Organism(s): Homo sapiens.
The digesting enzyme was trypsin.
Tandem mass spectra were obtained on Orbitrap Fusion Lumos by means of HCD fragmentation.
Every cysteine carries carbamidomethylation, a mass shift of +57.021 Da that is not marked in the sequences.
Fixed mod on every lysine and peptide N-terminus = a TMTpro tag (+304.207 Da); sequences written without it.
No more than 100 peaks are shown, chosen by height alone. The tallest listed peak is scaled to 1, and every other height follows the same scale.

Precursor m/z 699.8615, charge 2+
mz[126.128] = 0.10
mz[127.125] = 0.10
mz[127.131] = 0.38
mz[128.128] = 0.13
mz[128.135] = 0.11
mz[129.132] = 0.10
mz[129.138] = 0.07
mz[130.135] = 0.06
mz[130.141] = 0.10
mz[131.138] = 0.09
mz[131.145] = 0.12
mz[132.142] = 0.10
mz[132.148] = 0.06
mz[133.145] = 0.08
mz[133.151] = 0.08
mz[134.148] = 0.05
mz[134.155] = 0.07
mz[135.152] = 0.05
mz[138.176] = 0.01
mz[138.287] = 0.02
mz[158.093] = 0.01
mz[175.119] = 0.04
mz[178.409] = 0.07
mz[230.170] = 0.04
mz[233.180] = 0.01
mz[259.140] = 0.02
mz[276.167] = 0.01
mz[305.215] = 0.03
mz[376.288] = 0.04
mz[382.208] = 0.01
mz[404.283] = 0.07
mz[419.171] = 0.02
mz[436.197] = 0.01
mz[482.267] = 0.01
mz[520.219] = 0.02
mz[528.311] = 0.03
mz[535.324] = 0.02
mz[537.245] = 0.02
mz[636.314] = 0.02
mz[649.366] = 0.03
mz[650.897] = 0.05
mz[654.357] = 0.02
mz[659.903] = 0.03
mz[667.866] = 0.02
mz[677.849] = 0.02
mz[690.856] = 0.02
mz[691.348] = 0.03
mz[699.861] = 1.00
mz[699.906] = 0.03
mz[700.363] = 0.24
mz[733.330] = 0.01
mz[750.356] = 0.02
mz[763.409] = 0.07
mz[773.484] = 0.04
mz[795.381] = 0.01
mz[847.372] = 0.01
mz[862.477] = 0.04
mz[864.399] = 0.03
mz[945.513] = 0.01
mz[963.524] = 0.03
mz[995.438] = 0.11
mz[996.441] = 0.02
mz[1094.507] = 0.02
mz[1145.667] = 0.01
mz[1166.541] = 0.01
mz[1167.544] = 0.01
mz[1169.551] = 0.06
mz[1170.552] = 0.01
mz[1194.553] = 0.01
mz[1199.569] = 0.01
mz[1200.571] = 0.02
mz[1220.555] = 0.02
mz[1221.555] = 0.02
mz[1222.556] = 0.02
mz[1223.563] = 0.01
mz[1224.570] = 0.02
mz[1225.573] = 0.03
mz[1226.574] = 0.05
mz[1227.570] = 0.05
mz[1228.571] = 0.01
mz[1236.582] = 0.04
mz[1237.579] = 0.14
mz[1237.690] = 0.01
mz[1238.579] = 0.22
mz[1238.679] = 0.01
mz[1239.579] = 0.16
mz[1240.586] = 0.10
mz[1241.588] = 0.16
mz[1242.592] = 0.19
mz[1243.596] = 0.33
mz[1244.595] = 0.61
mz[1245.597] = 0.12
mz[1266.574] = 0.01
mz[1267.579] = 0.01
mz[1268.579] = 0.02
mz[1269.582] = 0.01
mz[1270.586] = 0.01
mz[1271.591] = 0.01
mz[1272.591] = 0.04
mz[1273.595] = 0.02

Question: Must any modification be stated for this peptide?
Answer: No modification to report.

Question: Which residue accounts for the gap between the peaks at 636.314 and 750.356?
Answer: With a residue mass of 114.043, asparagine (N) matches the gap of 114.042.

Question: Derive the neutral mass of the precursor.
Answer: 1397.708 Da, the result of (m/z minus 1.00728) times 2.

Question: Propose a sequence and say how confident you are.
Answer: VMNNVTCTR (confidence 99%)

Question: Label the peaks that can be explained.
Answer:
tag reporter	126.128
tag reporter	127.125
tag reporter	127.131
tag reporter	128.128
tag reporter	128.135
tag reporter	129.132
tag reporter	129.138
tag reporter	130.135
tag reporter	130.141
tag reporter	131.138
tag reporter	131.145
tag reporter	132.142
tag reporter	132.148
tag reporter	133.145
tag reporter	133.151
tag reporter	134.148
tag reporter	134.155
tag reporter	135.152
y1-NH3	158.093
y1	175.119
y2-NH3	259.140
y2	276.167
cleaved tag	305.215
a1	376.288
b1	404.283
y3-NH3	419.171
y3	436.197
y4-NH3	520.219
b2	535.324
y4	537.245
y5	636.314
b3	649.366
p-H2O 2+	690.856
p-NH3 2+	691.348
p 2+	699.861
p 2+ iso1	700.363
y6-NH3	733.330
y6	750.356
b4	763.409
y7-NH3	847.372
b5	862.477
y7	864.399
b6-H2O	945.513
b6	963.524
y8	995.438
y8 iso1	996.441

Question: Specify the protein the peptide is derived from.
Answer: Fatty acid-binding protein 5 (FABP5, Q01469), residues 121 to 129.